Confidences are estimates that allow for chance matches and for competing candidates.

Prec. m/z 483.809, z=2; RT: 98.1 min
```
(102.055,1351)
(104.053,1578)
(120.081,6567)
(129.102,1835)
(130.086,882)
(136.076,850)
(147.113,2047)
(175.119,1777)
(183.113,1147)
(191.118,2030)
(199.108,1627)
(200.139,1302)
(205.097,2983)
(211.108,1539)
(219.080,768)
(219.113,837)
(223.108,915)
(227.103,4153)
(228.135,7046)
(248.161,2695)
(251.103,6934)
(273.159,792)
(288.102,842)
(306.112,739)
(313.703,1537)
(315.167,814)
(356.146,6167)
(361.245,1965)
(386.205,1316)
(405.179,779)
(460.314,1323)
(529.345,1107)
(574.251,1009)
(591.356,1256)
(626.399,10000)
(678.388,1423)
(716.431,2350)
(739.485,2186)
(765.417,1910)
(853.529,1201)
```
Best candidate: LNLPQLLR
Match confidence: confident, 99%
Modified residues: none; Matched intensity: 31%; Observed mass: 965.603 Da; Residues the ladder does not order: Q5-L7
Fragment ions: 175.12: y1+, 529.35: y4+, 626.40: y5+, 313.70: y5++, 739.49: y6+, 853.53: y7+, 228.14: b2+, 211.11: b2-NH3+, 200.14: a2+
Another precursor seems to contribute: FAPEEISSMVLTK, charge 3, m/z 484.59; its peaks: 147.11: y1+, 219.11: b2+, 248.16: y2+, 361.25: y3+, 460.31: y4+, 574.25: b5+, 591.36: y5+, 678.39: y6+, 765.42: y7+

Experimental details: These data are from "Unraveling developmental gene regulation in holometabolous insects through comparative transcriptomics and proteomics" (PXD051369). Taxon: Bombyx mori. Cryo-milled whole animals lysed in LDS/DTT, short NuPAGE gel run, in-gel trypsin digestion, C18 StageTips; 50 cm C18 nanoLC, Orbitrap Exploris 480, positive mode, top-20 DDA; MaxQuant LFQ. The sample: material: whole animal; time: egg, freshly laid (white); stage: egg. Proteolysis was carried out with trypsin. Run on Orbitrap Exploris 480, fragmented with HCD.